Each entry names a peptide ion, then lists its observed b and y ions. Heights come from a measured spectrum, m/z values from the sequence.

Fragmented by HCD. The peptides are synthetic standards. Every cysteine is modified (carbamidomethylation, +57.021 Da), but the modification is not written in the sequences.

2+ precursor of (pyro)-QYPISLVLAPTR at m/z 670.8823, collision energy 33
MZ 175.119 INT 17 y1
MZ 372.155 INT 45 b3
MZ 373.219 INT 61 y3
MZ 444.257 INT 79 y4
MZ 485.239 INT 29 b4
MZ 533.835 INT 5 y10^2+
MZ 557.341 INT 86 y5
MZ 572.271 INT 17 b5
MZ 656.409 INT 100 y6
MZ 685.356 INT 6 b6
MZ 769.493 INT 37 y7
MZ 784.424 INT 8 b7
MZ 856.525 INT 93 y8
MZ 969.609 INT 14 y9

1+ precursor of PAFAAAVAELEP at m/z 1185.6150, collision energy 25
MZ 169.097 INT 1 b2
MZ 316.166 INT 9 b3
MZ 387.203 INT 13 b4
MZ 458.240 INT 25 b5
MZ 529.277 INT 79 b6
MZ 628.345 INT 82 b7
MZ 699.382 INT 55 b8
MZ 799.420 INT 2 y8
MZ 828.425 INT 92 b9
MZ 870.457 INT 6 y9
MZ 941.509 INT 74 b10
MZ 1070.552 INT 100 b11

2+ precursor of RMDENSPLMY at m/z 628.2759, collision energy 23
MZ 182.081 INT 20 y1
MZ 313.122 INT 28 y2
MZ 367.150 INT 1 b6^2+
MZ 415.677 INT 15 b7^2+
MZ 472.219 INT 16 b8^2+
MZ 523.258 INT 10 y4
MZ 537.739 INT 10 b9^2+
MZ 646.261 INT 3 b5
MZ 733.293 INT 21 b6
MZ 943.430 INT 100 b8
MZ 1074.471 INT 30 b9

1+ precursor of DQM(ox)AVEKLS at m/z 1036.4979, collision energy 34
MZ 244.093 INT 44 b2
MZ 347.229 INT 30 y3
MZ 391.128 INT 84 b3
MZ 462.165 INT 100 b4
MZ 476.271 INT 27 y4
MZ 561.234 INT 38 b5
MZ 575.340 INT 10 y5
MZ 646.377 INT 6 y6
MZ 690.276 INT 13 b6
MZ 793.412 INT 5 y7
MZ 818.371 INT 3 b7
MZ 931.455 INT 23 b8

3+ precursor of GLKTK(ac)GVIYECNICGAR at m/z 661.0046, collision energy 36
MZ 171.113 INT 5 b2
MZ 175.119 INT 31 y1
MZ 299.208 INT 3 b3
MZ 303.178 INT 29 y3
MZ 400.255 INT 17 b4
MZ 425.687 INT 7 y7^2+
MZ 463.208 INT 85 y4
MZ 570.361 INT 19 b5
MZ 576.292 INT 39 y5
MZ 627.382 INT 22 b6
MZ 690.335 INT 58 y6
MZ 726.451 INT 61 b7
MZ 839.535 INT 33 b8
MZ 850.366 INT 100 y7
MZ 979.408 INT 66 y8
MZ 1002.598 INT 6 b9
MZ 1131.641 INT 4 b10
MZ 1142.472 INT 64 y9
MZ 1255.556 INT 6 y10

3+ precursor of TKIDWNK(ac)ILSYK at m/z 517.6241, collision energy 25
MZ 147.113 INT 7 y1
MZ 230.150 INT 18 b2
MZ 255.650 INT 7 y4^2+
MZ 310.176 INT 9 y2
MZ 312.192 INT 5 y5^2+
MZ 343.234 INT 5 b3
MZ 379.695 INT 3 b6^2+
MZ 397.208 INT 37 y3
MZ 454.266 INT 6 y7^2+
MZ 458.261 INT 10 b4
MZ 464.748 INT 61 b7^2+
MZ 510.292 INT 100 y4
MZ 521.290 INT 6 b8^2+
MZ 547.306 INT 9 y8^2+
MZ 577.832 INT 2 b9^2+
MZ 604.819 INT 3 y9^2+
MZ 621.348 INT 2 b10^2+
MZ 623.376 INT 63 y5
MZ 644.340 INT 9 b5
MZ 661.361 INT 8 y10^2+
MZ 702.880 INT 2 b11^2+
MZ 725.409 INT 4 y11^2+
MZ 758.383 INT 6 b6
MZ 793.482 INT 19 y6
MZ 907.525 INT 5 y7
MZ 928.489 INT 25 b7
MZ 1041.573 INT 6 b8
MZ 1093.604 INT 2 y8

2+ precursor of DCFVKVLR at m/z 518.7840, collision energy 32
MZ 175.119 INT 26 y1
MZ 258.187 INT 3 y4^2+
MZ 276.065 INT 77 b2
MZ 288.203 INT 19 y2
MZ 307.721 INT 3 y5^2+
MZ 381.255 INT 35 y6^2+
MZ 387.271 INT 36 y3
MZ 423.133 INT 35 b3
MZ 461.271 INT 78 y7^2+
MZ 515.366 INT 100 y4
MZ 522.202 INT 6 b4
MZ 614.435 INT 77 y5
MZ 749.365 INT 4 b6
MZ 761.503 INT 76 y6
MZ 862.449 INT 2 b7

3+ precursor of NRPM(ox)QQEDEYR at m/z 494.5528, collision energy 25
MZ 175.119 INT 10 y1
MZ 258.123 INT 15 b4^2+
MZ 271.151 INT 87 b2
MZ 291.630 INT 3 y4^2+
MZ 322.153 INT 43 b5^2+
MZ 338.182 INT 31 y2
MZ 368.204 INT 5 b3
MZ 386.182 INT 32 b6^2+
MZ 420.180 INT 4 y6^2+
MZ 450.703 INT 16 b7^2+
MZ 467.225 INT 25 y3
MZ 508.217 INT 4 b8^2+
MZ 515.240 INT 50 b4
MZ 582.252 INT 85 y4
MZ 606.253 INT 47 y9^2+
MZ 643.298 INT 31 b5
MZ 684.304 INT 5 y10^2+
MZ 711.294 INT 100 y5
MZ 771.357 INT 12 b6
MZ 839.353 INT 28 y6
MZ 900.399 INT 3 b7
MZ 967.412 INT 6 y7
MZ 1144.469 INT 2 b9

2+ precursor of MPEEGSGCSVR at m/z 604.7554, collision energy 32
MZ 175.119 INT 8 y1
MZ 229.101 INT 6 b2
MZ 274.187 INT 2 y2
MZ 358.143 INT 12 b3
MZ 361.219 INT 3 y3
MZ 487.186 INT 5 b4
MZ 521.250 INT 4 y4
MZ 539.235 INT 100 y10^2+
MZ 544.207 INT 1 b5
MZ 578.271 INT 10 y5
MZ 665.304 INT 9 y6
MZ 722.325 INT 41 y7
MZ 851.368 INT 50 y8
MZ 980.410 INT 47 y9
MZ 1077.463 INT 29 y10

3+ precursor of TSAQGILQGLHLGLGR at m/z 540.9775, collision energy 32
MZ 175.119 INT 8 y1
MZ 189.087 INT 37 b2
MZ 232.140 INT 14 y2
MZ 260.124 INT 7 b3
MZ 326.698 INT 14 y6^2+
MZ 345.224 INT 5 y3
MZ 383.240 INT 3 y7^2+
MZ 388.183 INT 8 b4
MZ 402.246 INT 44 y4
MZ 411.751 INT 19 y8^2+
MZ 445.204 INT 2 b5
MZ 475.780 INT 21 y9^2+
MZ 515.330 INT 36 y5
MZ 532.322 INT 73 y10^2+
MZ 553.801 INT 1 b11^2+
MZ 558.288 INT 2 b6
MZ 588.864 INT 17 y11^2+
MZ 617.375 INT 100 y12^2+
MZ 652.389 INT 42 y6
MZ 671.372 INT 1 b7
MZ 681.404 INT 21 y13^2+
MZ 716.923 INT 18 y14^2+
MZ 760.439 INT 5 y15^2+
MZ 765.473 INT 10 y7
MZ 822.494 INT 60 y8
MZ 856.452 INT 3 b9
MZ 950.553 INT 30 y9
MZ 1063.637 INT 24 y10
MZ 1176.721 INT 2 y11
MZ 1233.743 INT 4 y12

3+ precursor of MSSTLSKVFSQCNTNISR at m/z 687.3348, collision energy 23
MZ 219.080 INT 35 b2
MZ 262.151 INT 12 y2
MZ 432.703 INT 8 y7^2+
MZ 489.278 INT 8 y4
MZ 496.733 INT 12 y8^2+
MZ 540.249 INT 12 y9^2+
MZ 590.326 INT 12 y5
MZ 613.783 INT 12 y10^2+
MZ 663.317 INT 4 y11^2+
MZ 678.818 INT 15 b12^2+
MZ 704.369 INT 23 y6
MZ 727.364 INT 12 y12^2+
MZ 770.880 INT 62 y13^2+
MZ 827.422 INT 38 y14^2+
MZ 834.439 INT 8 b8
MZ 864.399 INT 23 y7
MZ 877.946 INT 31 y15^2+
MZ 921.462 INT 100 y16^2+
MZ 964.978 INT 73 y17^2+
MZ 981.507 INT 12 b9
MZ 992.458 INT 12 y8
MZ 1079.490 INT 12 y9
MZ 1226.558 INT 8 y10

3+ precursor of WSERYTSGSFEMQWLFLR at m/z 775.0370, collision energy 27
MZ 175.119 INT 21 y1
MZ 274.119 INT 4 b2
MZ 288.203 INT 22 y2
MZ 367.721 INT 4 y5^2+
MZ 431.750 INT 7 y6^2+
MZ 435.271 INT 80 y3
MZ 497.271 INT 9 y7^2+
MZ 527.733 INT 7 b9^2+
MZ 548.355 INT 64 y4
MZ 559.262 INT 4 b4
MZ 601.267 INT 8 b10^2+
MZ 635.326 INT 3 y9^2+
MZ 665.789 INT 45 b11^2+
MZ 731.309 INT 12 b12^2+
MZ 734.435 INT 100 y5
MZ 795.338 INT 21 b13^2+
MZ 823.373 INT 9 b6
MZ 862.493 INT 63 y6
MZ 888.378 INT 16 b14^2+
MZ 910.405 INT 7 b7
MZ 944.920 INT 7 b15^2+
MZ 967.427 INT 9 b8
MZ 993.534 INT 48 y7
MZ 1018.454 INT 2 b16^2+
MZ 1025.496 INT 4 y16^2+
MZ 1054.459 INT 24 b9
MZ 1069.012 INT 6 y17^2+
MZ 1122.576 INT 23 y8
MZ 1201.527 INT 16 b10
MZ 1269.645 INT 4 y9
MZ 1330.570 INT 23 b11
MZ 1461.610 INT 5 b12
MZ 1589.669 INT 5 b13